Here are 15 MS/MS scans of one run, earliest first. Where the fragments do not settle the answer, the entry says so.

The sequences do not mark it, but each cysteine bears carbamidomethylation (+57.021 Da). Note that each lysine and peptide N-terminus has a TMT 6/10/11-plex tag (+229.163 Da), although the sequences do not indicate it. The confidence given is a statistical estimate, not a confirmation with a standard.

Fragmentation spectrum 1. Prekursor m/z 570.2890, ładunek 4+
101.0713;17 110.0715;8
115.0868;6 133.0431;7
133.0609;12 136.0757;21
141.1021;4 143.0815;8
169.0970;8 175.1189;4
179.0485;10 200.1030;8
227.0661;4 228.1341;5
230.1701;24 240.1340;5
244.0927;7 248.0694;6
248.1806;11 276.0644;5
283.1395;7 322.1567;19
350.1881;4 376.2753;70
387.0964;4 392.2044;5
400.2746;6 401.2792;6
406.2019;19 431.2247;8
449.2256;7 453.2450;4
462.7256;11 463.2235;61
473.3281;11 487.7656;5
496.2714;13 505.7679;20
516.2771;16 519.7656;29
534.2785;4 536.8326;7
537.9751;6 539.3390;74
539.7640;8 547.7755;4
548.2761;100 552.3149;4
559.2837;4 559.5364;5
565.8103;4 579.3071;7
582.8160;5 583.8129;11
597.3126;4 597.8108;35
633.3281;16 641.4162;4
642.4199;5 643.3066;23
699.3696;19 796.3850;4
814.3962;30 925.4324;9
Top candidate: EHM[+15.9949]PANIGVAAQN[+0.9840]CYK, high
Elemental formula: C92[13C]8H158N24[15N]2O30S2
Interpreted peaks:
376.2753: y1 +K
539.3390: y2 +Y
699.3696: y3 +C
350.1881: y3++
814.3962: y4 +N[+0.9840]
496.2714: b2 +EH
643.3066: b3 +M[+15.9949]
322.1567: b3++
406.2019: b5++ +PA
925.4324: b6 +N
463.2235: b6++
519.7656: b7++ +I
548.2761: b8++ +G
597.8108: b9++ +V
633.3281: b10++ +A
796.3850: y4-H2O
579.3071: b3-CH4SO
539.7640: b8-NH3++
115.0868: int(AA-CO)
141.1021: int(PA-CO)
143.0815: int(AA)
169.0970: int(PA)
200.1030: int(AQ)
228.1341: int(NI)
244.0927: int(QN[+0.9840])
248.0694: int(N[+0.9840]C-CO)
276.0644: int(N[+0.9840]C)
283.1395: int(PAN)
453.2450: int(PANIG)
552.3149: int(PANIGV)
101.0713: imm(Q)
110.0715: imm(H)
133.0431: imm(C(cam))
136.0757: imm(Y)
230.1701: tag ion

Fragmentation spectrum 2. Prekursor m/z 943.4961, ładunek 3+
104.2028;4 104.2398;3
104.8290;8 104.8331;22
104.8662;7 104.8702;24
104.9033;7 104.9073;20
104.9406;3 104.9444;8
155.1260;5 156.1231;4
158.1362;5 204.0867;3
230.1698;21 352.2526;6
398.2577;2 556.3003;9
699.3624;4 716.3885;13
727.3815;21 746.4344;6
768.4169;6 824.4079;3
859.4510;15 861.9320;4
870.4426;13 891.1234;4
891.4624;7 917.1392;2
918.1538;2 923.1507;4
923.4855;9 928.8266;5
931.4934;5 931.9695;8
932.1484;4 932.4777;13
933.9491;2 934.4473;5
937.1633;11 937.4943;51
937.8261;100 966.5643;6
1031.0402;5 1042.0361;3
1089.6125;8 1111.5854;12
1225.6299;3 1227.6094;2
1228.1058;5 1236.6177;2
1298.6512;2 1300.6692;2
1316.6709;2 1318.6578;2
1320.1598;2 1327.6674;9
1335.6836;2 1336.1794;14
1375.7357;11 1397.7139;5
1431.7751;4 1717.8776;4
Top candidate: unassigned

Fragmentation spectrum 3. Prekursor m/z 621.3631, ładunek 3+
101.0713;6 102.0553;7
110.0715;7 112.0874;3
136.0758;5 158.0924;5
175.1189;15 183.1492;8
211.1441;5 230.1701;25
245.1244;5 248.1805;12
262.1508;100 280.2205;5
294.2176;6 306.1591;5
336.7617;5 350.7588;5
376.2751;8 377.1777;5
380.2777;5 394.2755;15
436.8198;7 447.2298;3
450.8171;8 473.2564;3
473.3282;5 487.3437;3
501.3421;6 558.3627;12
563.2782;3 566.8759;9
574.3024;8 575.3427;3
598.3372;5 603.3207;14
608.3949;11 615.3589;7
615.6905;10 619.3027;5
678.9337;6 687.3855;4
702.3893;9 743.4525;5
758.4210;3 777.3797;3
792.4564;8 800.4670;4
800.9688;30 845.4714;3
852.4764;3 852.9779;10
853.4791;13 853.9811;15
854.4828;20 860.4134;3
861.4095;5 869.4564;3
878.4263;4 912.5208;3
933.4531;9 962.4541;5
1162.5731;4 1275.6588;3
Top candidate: no reliable match

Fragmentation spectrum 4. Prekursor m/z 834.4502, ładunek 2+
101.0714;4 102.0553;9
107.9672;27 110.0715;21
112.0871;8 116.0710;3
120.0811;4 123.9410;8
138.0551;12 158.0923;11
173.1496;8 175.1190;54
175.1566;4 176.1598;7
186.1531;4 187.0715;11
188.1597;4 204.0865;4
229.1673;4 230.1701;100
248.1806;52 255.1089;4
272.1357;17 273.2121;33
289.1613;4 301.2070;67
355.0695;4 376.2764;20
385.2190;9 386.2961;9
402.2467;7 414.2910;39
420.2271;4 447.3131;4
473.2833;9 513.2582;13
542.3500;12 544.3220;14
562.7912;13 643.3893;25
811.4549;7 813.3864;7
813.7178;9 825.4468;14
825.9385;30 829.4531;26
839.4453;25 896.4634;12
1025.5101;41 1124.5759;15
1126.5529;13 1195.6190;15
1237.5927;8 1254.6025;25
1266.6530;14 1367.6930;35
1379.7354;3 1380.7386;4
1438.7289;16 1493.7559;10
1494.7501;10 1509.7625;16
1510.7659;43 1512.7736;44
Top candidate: ALQN[-17.0265]AEGEVAALNR, medium
Interpreted peaks:
175.1190: y1 +R
289.1613: y2 +N
402.2467: y3 +L
473.2833: y4 +A
544.3220: y5 +A
643.3893: y6 +V
829.4531: y8 +GE
1126.5529: y11 +N[-17.0265]AE
1254.6025: y12 +Q
1367.6930: y13 +L
301.2070: b1 +A
414.2910: b2 +L
542.3500: b3 +Q
839.4453: b6 +N[-17.0265]AE
896.4634: b7 +G
1025.5101: b8 +E
1124.5759: b9 +V
1195.6190: b10 +A
1266.6530: b11 +A
1379.7354: b12 +L
158.0923: y1-NH3
272.1357: y2-NH3
385.2190: y3-NH3
273.2121: a1
386.2961: a2
811.4549: a6
825.4468: p-H2O++
825.9385: p-NH3++
187.0715: int(EG)
101.0714: imm(Q)
102.0553: imm(E)
112.0871: imm(R-NH3)
230.1701: tag ion
1380.7386: b12 isotope

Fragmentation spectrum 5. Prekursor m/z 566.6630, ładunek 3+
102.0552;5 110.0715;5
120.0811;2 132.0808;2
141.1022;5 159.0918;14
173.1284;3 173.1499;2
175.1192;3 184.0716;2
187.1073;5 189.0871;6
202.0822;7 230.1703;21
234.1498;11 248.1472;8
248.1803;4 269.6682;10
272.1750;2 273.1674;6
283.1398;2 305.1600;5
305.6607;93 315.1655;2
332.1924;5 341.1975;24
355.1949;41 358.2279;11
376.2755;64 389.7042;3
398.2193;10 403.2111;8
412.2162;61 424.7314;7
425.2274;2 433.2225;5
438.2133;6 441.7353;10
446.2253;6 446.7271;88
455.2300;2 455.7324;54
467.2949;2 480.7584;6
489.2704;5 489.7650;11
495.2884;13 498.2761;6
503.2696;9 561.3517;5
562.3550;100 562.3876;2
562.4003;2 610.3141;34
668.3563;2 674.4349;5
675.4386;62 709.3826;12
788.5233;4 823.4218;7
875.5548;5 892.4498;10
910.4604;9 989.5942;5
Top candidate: QHDVNSLLWK, medium
Interpreted peaks:
376.2755: y1 +K
562.3550: y2 +W
675.4386: y3 +L
788.5233: y4 +L
875.5548: y5 +S
989.5942: y6 +N
358.2279: b1 +Q
495.2884: b2 +H
248.1472: b2++
610.3141: b3 +D
305.6607: b3++
709.3826: b4 +V
355.1949: b4++
823.4218: b5 +N
412.2162: b5++
910.4604: b6 +S
455.7324: b6++
273.1674: y2-NH3++
403.2111: b5-H2O++
892.4498: b6-H2O
446.7271: b6-H2O++
503.2696: b7-H2O++
467.2949: a2
184.0716: int(NS-H2O)
202.0822: int(NS)
315.1655: int(NSL)
110.0715: imm(H)
159.0918: imm(W)
230.1703: tag ion

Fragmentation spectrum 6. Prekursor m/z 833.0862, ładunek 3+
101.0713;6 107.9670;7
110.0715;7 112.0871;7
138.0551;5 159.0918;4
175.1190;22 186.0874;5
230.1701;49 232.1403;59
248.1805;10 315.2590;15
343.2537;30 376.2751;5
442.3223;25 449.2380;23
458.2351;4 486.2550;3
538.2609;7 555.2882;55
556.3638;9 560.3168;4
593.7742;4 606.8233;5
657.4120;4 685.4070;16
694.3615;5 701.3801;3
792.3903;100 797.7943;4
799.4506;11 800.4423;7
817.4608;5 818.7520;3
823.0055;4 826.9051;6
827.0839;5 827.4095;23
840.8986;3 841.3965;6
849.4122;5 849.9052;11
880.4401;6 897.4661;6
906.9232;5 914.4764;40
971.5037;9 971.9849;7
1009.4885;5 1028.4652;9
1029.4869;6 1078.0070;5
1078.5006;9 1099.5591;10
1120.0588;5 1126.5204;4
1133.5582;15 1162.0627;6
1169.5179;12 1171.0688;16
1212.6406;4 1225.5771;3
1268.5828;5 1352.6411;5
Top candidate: LVNENN[+0.9840]GQLVCEWRPPEGR, high
Elemental formula: C104[13C]4H170N31[15N]O34S
Interpreted peaks:
175.1190: y1 +R
232.1403: y2 +G
458.2351: y4 +PE
555.2882: y5 +P
897.4661: y7 +WR
449.2380: y7++
593.7742: y9++ +CE
792.3903: y13++
849.9052: y14++ +N[+0.9840]
906.9232: y15++ +N
1028.4652: y17++ +NE
1078.0070: y18++ +V
343.2537: b1 +L
442.3223: b2 +V
556.3638: b3 +N
685.4070: b4 +E
799.4506: b5 +N
914.4764: b6 +N[+0.9840]
971.5037: b7 +G
1099.5591: b8 +Q
1212.6406: b9 +L
971.9849: b14++
1133.5582: b17++ +PPE
1162.0627: b18++ +G
538.2609: y5-NH3
694.3615: y6-NH3
880.4401: y7-NH3
1009.4885: y8-NH3
1169.5179: y9-NH3
1268.5828: y10-NH3
840.8986: y14-H2O++
841.3965: y14-NH3++
315.2590: a1
657.4120: a4
827.0839: p-H2O+++
827.4095: p-NH3+++
186.0874: int(GQ)
101.0713: imm(Q)
112.0871: imm(R-NH3)
159.0918: imm(W)
230.1701: tag ion
1078.5006: y18++ isotope

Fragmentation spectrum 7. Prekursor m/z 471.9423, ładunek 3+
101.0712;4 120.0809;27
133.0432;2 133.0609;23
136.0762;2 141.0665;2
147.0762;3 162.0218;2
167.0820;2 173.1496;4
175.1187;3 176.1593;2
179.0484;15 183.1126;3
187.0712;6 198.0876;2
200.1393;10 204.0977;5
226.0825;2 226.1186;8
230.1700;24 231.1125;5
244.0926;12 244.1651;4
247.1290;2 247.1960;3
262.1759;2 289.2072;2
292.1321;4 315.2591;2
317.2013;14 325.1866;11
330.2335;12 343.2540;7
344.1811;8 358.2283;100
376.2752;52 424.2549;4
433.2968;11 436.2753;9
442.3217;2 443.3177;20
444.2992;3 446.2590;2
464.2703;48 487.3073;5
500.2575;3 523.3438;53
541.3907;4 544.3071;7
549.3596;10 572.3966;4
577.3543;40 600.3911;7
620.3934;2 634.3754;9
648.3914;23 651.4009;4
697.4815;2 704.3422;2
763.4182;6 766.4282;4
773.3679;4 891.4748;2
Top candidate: SFIAN[+0.9840]QFK, high
Elemental formula: C61[13C]8H106N12[15N]2O17
Interpreted peaks:
376.2752: y1 +K
523.3438: y2 +F
262.1759: y2++
651.4009: y3 +Q
766.4282: y4 +N[+0.9840]
317.2013: b1 +S
464.2703: b2 +F
577.3543: b3 +I
648.3914: b4 +A
763.4182: b5 +N[+0.9840]
891.4748: b6 +Q
634.3754: y3-NH3
446.2590: b2-H2O
289.2072: a1
436.2753: a2
549.3596: a3
620.3934: a4
187.0712: int(AN[+0.9840])
244.0926: int(N[+0.9840]Q)
101.0712: imm(Q)
120.0809: imm(F)
230.1700: tag ion

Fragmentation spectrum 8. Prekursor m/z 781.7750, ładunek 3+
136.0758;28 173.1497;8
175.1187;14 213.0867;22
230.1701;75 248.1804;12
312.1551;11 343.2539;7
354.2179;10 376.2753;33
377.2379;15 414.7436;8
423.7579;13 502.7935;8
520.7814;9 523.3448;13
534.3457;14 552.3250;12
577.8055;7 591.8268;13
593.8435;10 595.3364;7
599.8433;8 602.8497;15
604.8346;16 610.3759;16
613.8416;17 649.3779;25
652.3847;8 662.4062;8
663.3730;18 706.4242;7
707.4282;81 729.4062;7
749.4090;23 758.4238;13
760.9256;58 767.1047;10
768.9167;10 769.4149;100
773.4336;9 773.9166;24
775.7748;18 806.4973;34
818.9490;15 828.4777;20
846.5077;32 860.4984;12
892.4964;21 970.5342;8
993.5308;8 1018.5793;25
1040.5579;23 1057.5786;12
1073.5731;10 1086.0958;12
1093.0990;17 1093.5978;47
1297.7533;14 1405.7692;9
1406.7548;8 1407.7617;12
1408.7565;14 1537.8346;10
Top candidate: SGKDSAVTVPDVPSFK with a sodium ion in place of a proton (+21.982 Da) (unlocalised), fairly high
Interpreted peaks:
376.2753: y1 +K
523.3448: y2 +F
610.3759: y3 +S
707.4282: y4 +P
354.2179: y4++
806.4973: y5 +V
1040.5579: y7 +PD[+21.9819]
520.7814: y7++
749.4090: y12++
846.5077: b4
423.7579: b4++
502.7935: b6++ +SA
552.3250: b7++ +V
602.8497: b8++ +T
652.3847: b9++ +V
1537.8346: b11 +PD[+21.9819]
769.4149: b11++
818.9490: b12++ +V
593.8435: b8-H2O++
775.7748: p-H2O+++
230.1701: tag ion

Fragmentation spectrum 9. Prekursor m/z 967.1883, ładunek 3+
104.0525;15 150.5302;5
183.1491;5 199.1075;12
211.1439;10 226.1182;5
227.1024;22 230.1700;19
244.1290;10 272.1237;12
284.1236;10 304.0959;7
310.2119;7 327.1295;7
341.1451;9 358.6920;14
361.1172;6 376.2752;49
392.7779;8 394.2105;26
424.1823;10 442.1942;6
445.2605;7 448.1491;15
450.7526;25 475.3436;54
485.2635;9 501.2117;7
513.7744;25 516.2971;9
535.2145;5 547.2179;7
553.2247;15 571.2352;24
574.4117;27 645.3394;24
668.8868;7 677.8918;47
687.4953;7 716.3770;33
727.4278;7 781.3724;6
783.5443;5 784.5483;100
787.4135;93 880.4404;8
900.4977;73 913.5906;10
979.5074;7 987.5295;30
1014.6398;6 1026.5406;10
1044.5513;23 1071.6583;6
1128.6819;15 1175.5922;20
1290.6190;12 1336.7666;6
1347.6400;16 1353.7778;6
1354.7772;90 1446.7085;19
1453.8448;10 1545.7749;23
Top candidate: SQAEAAISGMN[+0.9840]GVVPEGGTEPLVVK, high
Elemental formula: C120[13C]8H213N29[15N]2O42S
Interpreted peaks:
376.2752: y1 +K
475.3436: y2 +V
574.4117: y3 +V
687.4953: y4 +L
784.5483: y5 +P
392.7779: y5++
913.5906: y6 +E
1014.6398: y7 +T
1071.6583: y8 +G
1128.6819: y9 +G
1354.7772: y11 +PE
677.8918: y11++
1453.8448: y12 +V
727.4278: y12++
445.2605: b2 +SQ
516.2971: b3 +A
645.3394: b4 +E
716.3770: b5 +A
787.4135: b6 +A
900.4977: b7 +I
987.5295: b8 +S
1044.5513: b9 +G
1175.5922: b10 +M
1290.6190: b11 +N[+0.9840]
1347.6400: b12 +G
1446.7085: b13 +V
1545.7749: b14 +V
1336.7666: y11-H2O
668.8868: y11-H2O++
1026.5406: b9-H2O
183.1491: int(PL-CO)
199.1075: int(PE-CO)
211.1439: int(PL)
227.1024: int(PE)
272.1237: int(AEA)
284.1236: int(PEG)
304.0959: int(GMN[+0.9840])
310.2119: int(PLV)
341.1451: int(PEGG)
361.1172: int(GMN[+0.9840]G)
442.1942: int(PEGGT)
571.2352: int(PEGGTE)
104.0525: imm(M)
230.1700: tag ion

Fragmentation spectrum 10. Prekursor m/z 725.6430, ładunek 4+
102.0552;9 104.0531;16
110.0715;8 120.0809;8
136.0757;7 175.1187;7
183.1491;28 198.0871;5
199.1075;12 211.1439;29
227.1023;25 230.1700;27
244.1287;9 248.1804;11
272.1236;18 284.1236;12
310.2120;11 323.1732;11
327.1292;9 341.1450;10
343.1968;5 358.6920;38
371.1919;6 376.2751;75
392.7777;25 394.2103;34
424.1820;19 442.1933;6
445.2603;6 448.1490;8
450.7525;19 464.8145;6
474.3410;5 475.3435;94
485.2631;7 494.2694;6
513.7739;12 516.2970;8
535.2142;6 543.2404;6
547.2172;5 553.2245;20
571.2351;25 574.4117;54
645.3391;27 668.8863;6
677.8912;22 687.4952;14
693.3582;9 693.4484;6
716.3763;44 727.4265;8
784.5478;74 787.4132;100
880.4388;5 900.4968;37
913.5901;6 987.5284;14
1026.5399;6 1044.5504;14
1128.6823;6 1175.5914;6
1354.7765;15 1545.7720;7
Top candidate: SQAEAAISGMN[+0.9840]GVVPEGGTEPLVVK, fairly high
Elemental formula: C120[13C]8H213N29[15N]2O42S
Interpreted peaks:
376.2751: y1 +K
475.3435: y2 +V
574.4117: y3 +V
687.4952: y4 +L
784.5478: y5 +P
392.7777: y5++
913.5901: y6 +E
1128.6823: y9 +GGT
1354.7765: y11 +PE
677.8912: y11++
727.4265: y12++ +V
445.2603: b2 +SQ
516.2970: b3 +A
645.3391: b4 +E
716.3763: b5 +A
787.4132: b6 +A
900.4968: b7 +I
987.5284: b8 +S
1044.5504: b9 +G
1175.5914: b10 +M
1545.7720: b14
668.8863: y11-H2O++
1026.5399: b9-H2O
183.1491: int(PL-CO)
199.1075: int(PE-CO)
211.1439: int(PL)
227.1023: int(PE)
272.1236: int(AEA)
284.1236: int(PEG)
310.2120: int(PLV)
341.1450: int(PEGG)
343.1968: int(AAIS)
371.1919: int(N[+0.9840]GVV)
442.1933: int(PEGGT)
571.2351: int(PEGGTE)
102.0552: imm(E)
104.0531: imm(M)
230.1700: tag ion

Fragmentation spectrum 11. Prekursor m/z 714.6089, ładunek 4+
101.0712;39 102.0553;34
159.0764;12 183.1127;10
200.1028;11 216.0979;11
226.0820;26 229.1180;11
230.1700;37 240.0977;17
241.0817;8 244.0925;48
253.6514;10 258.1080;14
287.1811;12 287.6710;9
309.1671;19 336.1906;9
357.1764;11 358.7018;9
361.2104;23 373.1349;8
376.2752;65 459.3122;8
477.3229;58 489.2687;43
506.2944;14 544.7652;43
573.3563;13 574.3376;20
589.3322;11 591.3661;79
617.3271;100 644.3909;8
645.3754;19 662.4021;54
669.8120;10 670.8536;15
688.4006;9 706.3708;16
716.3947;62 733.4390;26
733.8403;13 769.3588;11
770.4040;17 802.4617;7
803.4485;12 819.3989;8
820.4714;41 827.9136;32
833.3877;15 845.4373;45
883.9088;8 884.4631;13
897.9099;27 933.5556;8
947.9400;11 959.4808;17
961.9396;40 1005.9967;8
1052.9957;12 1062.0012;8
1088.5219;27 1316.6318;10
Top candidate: unknown

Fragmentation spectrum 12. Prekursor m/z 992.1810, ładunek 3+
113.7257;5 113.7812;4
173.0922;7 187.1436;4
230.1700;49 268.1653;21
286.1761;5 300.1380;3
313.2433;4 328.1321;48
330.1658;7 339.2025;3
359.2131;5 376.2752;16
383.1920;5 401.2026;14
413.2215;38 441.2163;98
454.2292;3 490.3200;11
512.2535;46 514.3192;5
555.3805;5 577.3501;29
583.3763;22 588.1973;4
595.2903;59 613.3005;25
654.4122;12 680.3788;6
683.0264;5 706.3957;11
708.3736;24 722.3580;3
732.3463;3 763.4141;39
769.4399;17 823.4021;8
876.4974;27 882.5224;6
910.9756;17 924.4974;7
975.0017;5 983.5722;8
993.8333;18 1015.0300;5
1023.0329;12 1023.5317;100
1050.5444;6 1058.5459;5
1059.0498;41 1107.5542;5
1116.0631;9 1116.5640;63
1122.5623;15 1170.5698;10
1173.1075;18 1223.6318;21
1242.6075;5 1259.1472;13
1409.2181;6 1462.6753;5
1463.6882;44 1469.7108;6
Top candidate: no confident match

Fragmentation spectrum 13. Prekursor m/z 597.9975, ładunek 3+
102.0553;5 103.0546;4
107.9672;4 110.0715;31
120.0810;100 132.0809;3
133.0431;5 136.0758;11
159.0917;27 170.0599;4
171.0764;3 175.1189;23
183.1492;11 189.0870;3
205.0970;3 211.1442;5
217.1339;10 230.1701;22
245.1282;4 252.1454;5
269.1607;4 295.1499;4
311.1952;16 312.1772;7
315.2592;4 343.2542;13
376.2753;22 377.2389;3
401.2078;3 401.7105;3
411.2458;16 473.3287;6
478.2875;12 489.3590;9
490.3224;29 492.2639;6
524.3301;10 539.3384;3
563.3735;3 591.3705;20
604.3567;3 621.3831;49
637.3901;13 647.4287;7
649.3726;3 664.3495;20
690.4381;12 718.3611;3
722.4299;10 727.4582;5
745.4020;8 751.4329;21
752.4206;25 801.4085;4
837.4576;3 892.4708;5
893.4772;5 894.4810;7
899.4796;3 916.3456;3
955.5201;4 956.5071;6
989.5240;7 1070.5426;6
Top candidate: LFFNFGN[+0.9840]TPIVHR, high
Elemental formula: C83[13C]4H127N20[15N]O20
Interpreted peaks:
175.1189: y1 +R
312.1772: y2 +H
411.2458: y3 +V
524.3301: y4 +I
621.3831: y5 +P
311.1952: y5++
722.4299: y6 +T
837.4576: y7 +N[+0.9840]
894.4810: y8 +G
343.2542: b1 +L
490.3224: b2 +F
637.3901: b3 +F
751.4329: b4 +N
955.5201: b6 +FG
1070.5426: b7 +N[+0.9840]
295.1499: y2-NH3
604.3567: y5-NH3
315.2592: a1
183.1492: int(PI-CO)
205.0970: int(FG)
211.1442: int(PI)
110.0715: imm(H)
120.0810: imm(F)
230.1701: tag ion

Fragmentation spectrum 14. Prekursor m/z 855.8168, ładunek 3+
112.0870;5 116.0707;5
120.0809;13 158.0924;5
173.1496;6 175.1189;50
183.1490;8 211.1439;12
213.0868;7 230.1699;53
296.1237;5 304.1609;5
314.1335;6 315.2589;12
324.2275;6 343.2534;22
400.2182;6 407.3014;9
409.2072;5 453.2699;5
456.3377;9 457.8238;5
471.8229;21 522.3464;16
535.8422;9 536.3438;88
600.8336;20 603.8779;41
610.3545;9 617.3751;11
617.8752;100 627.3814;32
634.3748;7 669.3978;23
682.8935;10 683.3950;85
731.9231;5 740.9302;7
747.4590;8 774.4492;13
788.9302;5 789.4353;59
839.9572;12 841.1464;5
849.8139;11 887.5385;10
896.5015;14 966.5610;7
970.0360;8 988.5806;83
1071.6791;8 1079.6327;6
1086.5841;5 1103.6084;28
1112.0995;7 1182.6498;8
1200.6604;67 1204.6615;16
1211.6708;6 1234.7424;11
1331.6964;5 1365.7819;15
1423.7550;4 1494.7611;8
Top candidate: ILKEEYMPN[+0.9840]TLFPLLER, high
Elemental formula: C114[13C]8H195N23[15N]2O32S
Interpreted peaks:
175.1189: y1 +R
304.1609: y2 +E
627.3814: y5 +PLL
774.4492: y6 +F
887.5385: y7 +L
988.5806: y8 +T
1103.6084: y9 +N[+0.9840]
1200.6604: y10 +P
600.8336: y10++
1331.6964: y11 +M
1494.7611: y12 +Y
1112.0995: y16++
343.2534: b1 +I
456.3377: b2 +L
407.3014: b3++ +K
471.8229: b4++ +E
1071.6791: b5 +E
536.3438: b5++
1234.7424: b6 +Y
617.8752: b6++
1365.7819: b7 +M
683.3950: b7++
731.9231: b8++ +P
789.4353: b9++ +N[+0.9840]
839.9572: b10++ +T
896.5015: b11++ +L
970.0360: b12++ +F
158.0924: y1-NH3
400.2182: y3-NH3
610.3545: y5-NH3
1086.5841: y9-NH3
1182.6498: y10-H2O
315.2589: a1
849.8139: p-H2O+++
183.1490: int(PL-CO)
211.1439: int(PL)
213.0868: int(PN[+0.9840])
296.1237: int(PN[+0.9840]T-H2O)
314.1335: int(PN[+0.9840]T)
324.2275: int(PLL)
453.2699: int(PLLE)
112.0870: imm(R-NH3)
120.0809: imm(F)
230.1699: tag ion

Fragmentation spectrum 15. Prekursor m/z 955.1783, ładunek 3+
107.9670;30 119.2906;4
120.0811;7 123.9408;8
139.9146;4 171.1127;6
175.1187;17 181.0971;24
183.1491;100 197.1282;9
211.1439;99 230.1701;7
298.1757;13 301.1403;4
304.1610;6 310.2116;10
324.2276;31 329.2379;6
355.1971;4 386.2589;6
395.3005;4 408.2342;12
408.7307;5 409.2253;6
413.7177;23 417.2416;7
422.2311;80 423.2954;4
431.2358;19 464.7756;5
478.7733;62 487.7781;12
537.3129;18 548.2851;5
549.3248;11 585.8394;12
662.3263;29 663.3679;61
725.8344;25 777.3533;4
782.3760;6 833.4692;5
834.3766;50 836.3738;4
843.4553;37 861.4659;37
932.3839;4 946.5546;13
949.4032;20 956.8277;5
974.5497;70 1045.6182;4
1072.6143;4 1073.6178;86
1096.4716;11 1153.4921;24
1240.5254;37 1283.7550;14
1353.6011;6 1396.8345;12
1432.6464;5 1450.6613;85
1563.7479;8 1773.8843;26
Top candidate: VGYNPTIVPILP[+15.9949]ISGFNGDNMLER picked at isotope +2, high
Elemental formula: C126[13C]4H206N31[15N]O38S
Interpreted peaks:
175.1187: y1 +R
304.1610: y2 +E
417.2416: y3 +L
548.2851: y4 +M
662.3263: y5 +N
777.3533: y6 +D
834.3766: y7 +G
329.2379: b1 +V
386.2589: b2 +G
549.3248: b3 +Y
663.3679: b4 +N
861.4659: b6 +PT
974.5497: b7 +I
1073.6178: b8 +V
1283.7550: b10 +PI
1396.8345: b11 +L
843.4553: b6-H2O
833.4692: a6
946.5546: a7
1045.6182: a8
310.2116: int(IVP)
324.2276: int(PIL)
423.2954: int(IVPI)
120.0811: imm(F)
230.1701: tag ion

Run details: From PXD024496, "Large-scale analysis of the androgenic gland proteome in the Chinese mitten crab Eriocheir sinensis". The sample was sourced from Eriocheir sinensis. Androgenic glands ground in liquid nitrogen, sonicated in lysis buffer, proteins digested; peptides likely fractionated and analysed by LC-MS/MS on a Q Exactive HF. Sample conditions: material: androgenic gland. For digestion, trypsin was used. For these measurements the instrument was Q Exactive HF and fragmentation was done by HCD.